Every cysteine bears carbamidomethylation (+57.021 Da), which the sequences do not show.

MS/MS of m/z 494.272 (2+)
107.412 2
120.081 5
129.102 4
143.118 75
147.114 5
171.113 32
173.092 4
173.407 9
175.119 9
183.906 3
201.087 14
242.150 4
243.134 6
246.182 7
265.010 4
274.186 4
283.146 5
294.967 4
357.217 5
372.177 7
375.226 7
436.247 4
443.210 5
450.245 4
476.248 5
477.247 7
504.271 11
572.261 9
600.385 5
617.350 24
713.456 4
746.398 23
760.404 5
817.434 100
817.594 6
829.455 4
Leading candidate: AVAEIEEVK
Match confidence: 99%
PTMs: none; Molecular formula: C43H74N10O16; Matched intensity: 77%; Backbone bonds with an ion: 7 of 8; Neutral mass: 986.529 Da
Annotation:
y1 147.114
y2 246.182
y3 375.226
y4 504.271
y5 617.350
y6 746.398
y7 817.434
b2 171.113
b3 242.150
y1-H2O 129.102
y3-H2O 357.217
y8-NH3^2+ 450.245
a2 143.118
internal-AE-CO 173.092
internal-AE 201.087
internal-EI 243.134
internal-EIE 372.177

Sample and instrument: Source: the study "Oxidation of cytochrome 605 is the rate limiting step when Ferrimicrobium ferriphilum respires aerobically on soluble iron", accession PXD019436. The sample originates from Ferrimicrobium acidiphilum DSM 19497. The digestion used trypsin. Instrument: Orbitrap Fusion, HCD.